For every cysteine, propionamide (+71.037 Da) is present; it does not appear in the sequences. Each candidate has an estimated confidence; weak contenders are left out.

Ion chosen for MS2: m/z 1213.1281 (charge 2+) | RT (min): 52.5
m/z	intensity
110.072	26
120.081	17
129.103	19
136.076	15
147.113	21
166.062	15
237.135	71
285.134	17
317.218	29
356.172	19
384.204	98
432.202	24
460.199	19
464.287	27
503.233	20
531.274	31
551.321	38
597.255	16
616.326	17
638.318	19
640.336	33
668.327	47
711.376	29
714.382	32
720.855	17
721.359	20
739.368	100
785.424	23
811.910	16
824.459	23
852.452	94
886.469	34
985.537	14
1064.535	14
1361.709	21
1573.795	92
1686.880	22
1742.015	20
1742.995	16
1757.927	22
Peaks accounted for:
m/z 110.07: immonium H
m/z 120.08: immonium F
m/z 129.10: y1-H2O
m/z 136.08: immonium Y
m/z 147.11: y1
m/z 237.14: b2
m/z 285.13: internal-HF
m/z 317.22: y3
m/z 356.17: internal-FHA
m/z 384.20: b3
m/z 432.20: internal-HFF
m/z 464.29: y4
m/z 531.27: b4
m/z 551.32: y5
m/z 638.32: b12-H2O++
m/z 640.34: a5
m/z 668.33: b5
m/z 711.38: a6
m/z 714.38: y6
m/z 720.86: b13++
m/z 721.36: b6-H2O
m/z 739.37: b6
m/z 785.42: y7
m/z 811.91: b15-H2O++
m/z 824.46: a7
m/z 852.45: b7
m/z 886.47: y8
m/z 985.54: y9
m/z 1064.54: b9
m/z 1361.71: y13
m/z 1573.80: y15
m/z 1686.88: y16
m/z 1757.93: y17
Top candidate: VHFFHALPDASAFVTAYSFGIK, probability 50% or VHFFHALPDASAFVTAYSFGLK, probability 50%
These differ only by I and L, which have the same mass.
Precursor neutral mass: 2424.242 Da

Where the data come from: The proteins were cleaved with trypsin. The mass spectrometer used for acquisition was Q Exactive.